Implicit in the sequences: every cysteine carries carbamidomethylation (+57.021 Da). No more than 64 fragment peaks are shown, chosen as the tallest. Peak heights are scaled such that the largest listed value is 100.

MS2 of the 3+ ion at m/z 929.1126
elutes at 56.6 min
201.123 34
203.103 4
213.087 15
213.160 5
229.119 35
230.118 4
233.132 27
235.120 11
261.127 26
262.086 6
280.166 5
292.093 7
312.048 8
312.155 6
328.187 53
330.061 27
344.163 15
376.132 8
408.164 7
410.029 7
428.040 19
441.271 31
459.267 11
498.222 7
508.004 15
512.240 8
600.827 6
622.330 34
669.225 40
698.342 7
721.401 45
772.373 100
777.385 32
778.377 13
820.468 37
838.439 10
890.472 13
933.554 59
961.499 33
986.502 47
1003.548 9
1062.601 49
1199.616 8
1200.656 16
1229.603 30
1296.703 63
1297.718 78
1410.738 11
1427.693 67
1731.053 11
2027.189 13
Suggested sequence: M[+15.9949]LM[+15.9949]NNLDPDVAENPHELVVYGGIGR (0.90)
Precursor error: -1.8 ppm
Backbone bonds with an ion: 11 of 24
Measured neutral mass: 2784.316 Da
Order not shown by the fragments: M1-L2, N4-D7, P8-E12, P14-H15, G21-R25
What each peak is:
  459.267 y5
  622.330 y6
  721.401 y7
  820.468 y8
  933.554 y9
  1062.601 y10
  1296.703 y12
  1410.738 y13
  961.499 y18++
  261.127 b2
  408.164 b3
  344.163 b3-CH4SO
  233.132 a2
  312.155 internal PDV
  376.132 internal M[+15.9949]NN
  441.271 internal ELVV

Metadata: The protease used was trypsin.